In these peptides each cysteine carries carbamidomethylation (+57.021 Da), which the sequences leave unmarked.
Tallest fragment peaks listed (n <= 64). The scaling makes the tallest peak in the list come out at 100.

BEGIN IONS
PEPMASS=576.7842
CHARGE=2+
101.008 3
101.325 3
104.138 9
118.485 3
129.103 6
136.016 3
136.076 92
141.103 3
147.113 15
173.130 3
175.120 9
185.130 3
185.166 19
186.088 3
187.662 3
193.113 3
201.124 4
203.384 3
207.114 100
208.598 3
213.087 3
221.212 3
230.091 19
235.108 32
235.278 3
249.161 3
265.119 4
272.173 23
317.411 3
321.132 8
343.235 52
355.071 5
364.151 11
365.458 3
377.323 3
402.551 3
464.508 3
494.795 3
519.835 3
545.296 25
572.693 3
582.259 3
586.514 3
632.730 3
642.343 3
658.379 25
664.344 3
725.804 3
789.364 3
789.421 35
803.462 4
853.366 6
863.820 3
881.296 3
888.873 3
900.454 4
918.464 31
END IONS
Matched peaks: y1 = 147.113, y3 = 343.235, y5 = 545.296, y6 = 658.379, y7 = 789.421, y8 = 918.464, b2 = 235.108, b3 = 364.151, y1-H2O = 129.103, y8-H2O = 900.454, a2 = 207.114, LS-CO internal = 173.130, LS internal = 201.124, DP internal = 213.087, imm(Y) = 136.076
Ranking: {"AYEMLSDPVK": "secure"}
Mods: none | Formula: C51H81N11O17S | Monoisotopic mass: 1151.5533 Da | Protein match: DnaJ homolog subfamily C member 2 (Dnajc2, P54103) | Residues: 144-153 | Organism: Mus musculus | Measured neutral mass: 1151.554 Da

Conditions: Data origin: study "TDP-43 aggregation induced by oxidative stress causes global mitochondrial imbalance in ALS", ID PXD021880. This sample is of Mus musculus origin. Digestion enzyme: trypsin. The spectra were recorded on Q Exactive HF. Fragments with a clear isotope pattern were recalculated as singly charged ions.